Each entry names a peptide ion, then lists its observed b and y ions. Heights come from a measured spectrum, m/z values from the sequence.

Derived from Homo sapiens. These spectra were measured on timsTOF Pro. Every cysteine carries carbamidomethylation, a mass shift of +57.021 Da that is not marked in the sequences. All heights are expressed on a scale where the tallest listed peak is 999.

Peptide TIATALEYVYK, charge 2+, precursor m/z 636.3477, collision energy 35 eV
215.139 999 b2
286.176 780 b3
310.176 179 y2
387.224 430 b4
409.245 483 y3
572.308 370 y4
701.350 232 y5
814.435 443 y6
885.472 192 y7
986.519 377 y8
1057.556 304 y9

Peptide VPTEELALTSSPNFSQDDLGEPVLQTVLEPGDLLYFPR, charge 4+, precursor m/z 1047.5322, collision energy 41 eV
539.290 920 y9++
556.261 118 b5
582.303 666 y4
603.811 999 y10++
669.345 872 b6
695.388 607 y5
740.383 646 b7
824.441 382 y14++
853.467 764 b8
954.514 88 b9
979.043 685 y17++
980.520 519 y8
1077.573 637 y9
1128.578 353 b11
1206.615 401 y10
1319.699 813 y11

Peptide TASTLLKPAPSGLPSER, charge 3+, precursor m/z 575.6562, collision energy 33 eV
304.162 725 y2
488.246 999 y4
569.814 755 y11++
601.330 318 y5
682.898 807 y13++
745.384 326 y7
776.938 703 y15++
842.437 466 y8
883.525 496 b9
1010.527 703 y10

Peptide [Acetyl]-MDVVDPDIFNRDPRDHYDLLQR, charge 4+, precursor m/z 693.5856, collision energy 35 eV
289.085 366 b2
388.154 161 b3
416.262 241 y3
529.346 281 y4
656.841 999 y10++
944.495 263 y7
1059.522 62 y8

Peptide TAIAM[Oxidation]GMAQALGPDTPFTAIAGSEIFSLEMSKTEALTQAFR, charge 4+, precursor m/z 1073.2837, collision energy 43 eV
504.249 448 b5
561.270 896 b6
626.338 775 y11++
763.348 308 b8
891.406 458 b9
929.972 999 y16++
962.443 495 b10
1075.527 560 b11
1094.551 439 y19++
1123.062 598 y20++
1132.549 532 b12
1158.581 514 y21++
1215.123 803 y22++
1250.641 738 y23++
1374.699 439 y25++
1423.226 588 y26++
1445.676 196 b15

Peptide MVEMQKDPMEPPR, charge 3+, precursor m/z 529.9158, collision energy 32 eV
369.224 834 y3
485.245 791 y8++
498.267 244 y4
629.308 467 y5
679.316 884 y11++
726.360 999 y6
841.387 359 y7
862.380 194 b7
969.482 704 y8

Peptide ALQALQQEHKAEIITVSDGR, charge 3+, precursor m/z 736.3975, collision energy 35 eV
313.187 658 b3
384.224 645 b4
434.199 373 y4
495.267 557 y9++
497.308 461 b5
533.268 316 y5
594.833 607 y11++
609.833 487 b11++
625.367 582 b6
634.315 291 y6
663.362 576 y12++
674.354 632 b12++
730.896 841 b13++
747.400 854 y7
753.425 158 b7
787.438 626 b14++
791.913 303 y14++
837.962 740 b15++
855.942 487 y15++
860.484 259 y8
912.484 367 y16++
948.003 626 y17++
989.526 405 y9
1012.032 999 y18++
1019.527 379 b9
1060.563 367 y10
1325.717 449 y12

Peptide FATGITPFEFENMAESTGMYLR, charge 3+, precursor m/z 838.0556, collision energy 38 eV
288.203 275 y2
370.692 719 y6++
377.182 48 b4
451.266 919 y3
490.266 957 b5
514.247 581 y9++
582.307 349 y4
591.314 470 b6
636.789 624 y11++
639.328 396 y5
688.366 248 b7
701.310 539 y12++
740.376 608 y6
827.408 999 y7
835.435 233 b8
956.451 534 y8
961.427 449 y16++
964.477 148 b9
1011.950 497 y17++
1027.488 433 y9
1097.003 291 y19++
1111.546 185 b10
1158.528 206 y10
1183.046 48 y21++
1240.589 291 b11
1354.631 264 b12
1548.682 264 y13

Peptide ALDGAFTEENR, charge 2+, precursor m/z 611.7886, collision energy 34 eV
300.155 683 b3
357.177 848 b4
418.204 575 y3
428.214 331 b5
547.247 539 y4
575.282 65 b6
648.295 999 y5
795.363 891 y6
866.400 481 y7
923.422 582 y8
934.415 338 b9
1038.449 963 y9
1151.533 158 y10

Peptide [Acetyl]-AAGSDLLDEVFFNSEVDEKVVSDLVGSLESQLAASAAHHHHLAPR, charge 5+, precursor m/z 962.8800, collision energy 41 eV
434.238 688 y7++
444.173 606 b5
456.293 565 y4
557.257 598 b6
593.352 434 y5
617.321 704 y11++
652.840 483 y12++
670.341 508 b7
688.358 753 y13++
730.411 360 y6
744.900 884 y14++
785.368 999 b8
808.929 745 y15++
852.445 786 y16++
867.470 720 y7
914.410 508 b9
916.967 975 y17++
973.509 557 y18++
1013.479 377 b10
1017.025 729 y19++
1045.536 868 y20++
1095.070 549 y21++
1151.612 549 y22++
1209.125 573 y23++
1252.641 712 y24++